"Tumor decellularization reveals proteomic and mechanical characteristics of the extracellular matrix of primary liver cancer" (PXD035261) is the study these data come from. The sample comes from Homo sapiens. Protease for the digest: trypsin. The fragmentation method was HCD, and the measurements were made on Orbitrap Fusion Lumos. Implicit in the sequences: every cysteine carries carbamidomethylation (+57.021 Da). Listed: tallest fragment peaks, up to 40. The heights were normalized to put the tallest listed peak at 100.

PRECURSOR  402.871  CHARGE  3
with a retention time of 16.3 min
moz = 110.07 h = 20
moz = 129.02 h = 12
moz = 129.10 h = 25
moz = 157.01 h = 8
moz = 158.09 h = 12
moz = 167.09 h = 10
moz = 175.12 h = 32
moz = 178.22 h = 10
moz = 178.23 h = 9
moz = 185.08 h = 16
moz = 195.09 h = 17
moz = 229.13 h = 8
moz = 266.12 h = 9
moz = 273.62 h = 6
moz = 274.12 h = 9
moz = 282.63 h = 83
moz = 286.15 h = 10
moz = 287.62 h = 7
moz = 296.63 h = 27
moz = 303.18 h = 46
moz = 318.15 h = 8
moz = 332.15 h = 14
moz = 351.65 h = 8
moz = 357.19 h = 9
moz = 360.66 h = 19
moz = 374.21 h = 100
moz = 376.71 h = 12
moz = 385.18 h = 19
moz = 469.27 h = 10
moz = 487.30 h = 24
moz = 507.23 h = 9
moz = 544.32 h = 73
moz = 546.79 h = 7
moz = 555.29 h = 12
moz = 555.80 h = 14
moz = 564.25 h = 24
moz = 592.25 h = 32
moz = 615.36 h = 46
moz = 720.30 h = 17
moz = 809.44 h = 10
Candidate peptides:
* N(-nh3)GDKGHAGLAGAR (0.75)
Measured neutral mass: 1205.591 Da
Ions assigned:
moz = 110.07 h = 20 id = H immonium
moz = 129.02 h = 12 id = ?
moz = 129.10 h = 25 id = ?
moz = 157.01 h = 8 id = ?
moz = 158.09 h = 12 id = y1-NH3
moz = 167.09 h = 10 id = internal GH-CO
moz = 175.12 h = 32 id = y1
moz = 178.22 h = 10 id = ?
moz = 178.23 h = 9 id = ?
moz = 185.08 h = 16 id = ?
moz = 195.09 h = 17 id = internal GH
moz = 229.13 h = 8 id = y2-NH3
moz = 266.12 h = 9 id = internal GHA
moz = 273.62 h = 6 id = ?
moz = 274.12 h = 9 id = ?
moz = 282.63 h = 83 id = ?
moz = 286.15 h = 10 id = y3-NH3
moz = 287.62 h = 7 id = b6-H2O++
moz = 296.63 h = 27 id = b6++
moz = 303.18 h = 46 id = y3
moz = 318.15 h = 8 id = ?
moz = 332.15 h = 14 id = b7++
moz = 351.65 h = 8 id = b8-H2O++
moz = 357.19 h = 9 id = y4-NH3
moz = 360.66 h = 19 id = b8++
moz = 374.21 h = 100 id = y4
moz = 376.71 h = 12 id = y8++
moz = 385.18 h = 19 id = ?
moz = 469.27 h = 10 id = y10++
moz = 487.30 h = 24 id = y5
moz = 507.23 h = 9 id = ?
moz = 544.32 h = 73 id = y6
moz = 546.79 h = 7 id = ?
moz = 555.29 h = 12 id = y12++
moz = 555.80 h = 14 id = y12++ isotope
moz = 564.25 h = 24 id = a6
moz = 592.25 h = 32 id = b6
moz = 615.36 h = 46 id = y7
moz = 720.30 h = 17 id = b8
moz = 809.44 h = 10 id = y9